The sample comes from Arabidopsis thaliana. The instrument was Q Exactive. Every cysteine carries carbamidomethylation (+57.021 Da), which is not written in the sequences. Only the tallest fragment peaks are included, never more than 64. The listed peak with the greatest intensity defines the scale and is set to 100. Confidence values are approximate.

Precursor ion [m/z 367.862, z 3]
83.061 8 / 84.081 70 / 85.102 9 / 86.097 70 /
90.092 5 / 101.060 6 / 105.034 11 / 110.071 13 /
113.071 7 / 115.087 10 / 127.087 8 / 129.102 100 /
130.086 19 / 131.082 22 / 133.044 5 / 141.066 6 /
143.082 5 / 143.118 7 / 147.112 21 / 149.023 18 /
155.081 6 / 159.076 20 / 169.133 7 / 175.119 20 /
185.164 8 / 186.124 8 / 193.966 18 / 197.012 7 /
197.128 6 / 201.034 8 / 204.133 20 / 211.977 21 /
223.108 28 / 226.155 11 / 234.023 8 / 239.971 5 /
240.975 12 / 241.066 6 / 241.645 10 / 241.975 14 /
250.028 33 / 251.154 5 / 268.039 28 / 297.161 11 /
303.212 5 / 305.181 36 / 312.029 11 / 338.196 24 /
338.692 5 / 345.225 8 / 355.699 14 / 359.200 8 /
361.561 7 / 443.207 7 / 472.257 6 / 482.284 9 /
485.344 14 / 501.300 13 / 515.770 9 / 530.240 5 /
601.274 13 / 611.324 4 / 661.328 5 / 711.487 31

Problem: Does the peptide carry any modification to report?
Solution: None.

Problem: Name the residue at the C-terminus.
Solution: Lysine (K).

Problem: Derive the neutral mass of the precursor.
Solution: 1100.564 Da, where the mass equals 3 times (m/z − 1.00728).

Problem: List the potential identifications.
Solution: ASGPKCPVTGK
Estimated confidence: 99%

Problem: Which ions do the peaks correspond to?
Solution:
  129.102 y1-H2O+
  84.081 imm K-NH3
  305.181 y3+
  131.082 a2+
  147.112 y1+
  204.133 y2+
  159.076 b2+
  130.086 y1-NH3+
  501.300 y5+
  601.274 b6+
  515.770 y10++
  186.124 y2-H2O+
  472.257 y9++
  141.066 b2-H2O+
  251.154 y5++
  133.044 imm C(cam)
  661.328 y6+

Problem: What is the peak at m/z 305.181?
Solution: Identity of m/z 305.181: y3+ - the last 3 residues (TGK), charge 1+.

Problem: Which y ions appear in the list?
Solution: y1, y2, y3, y5, y6, y9 and y10.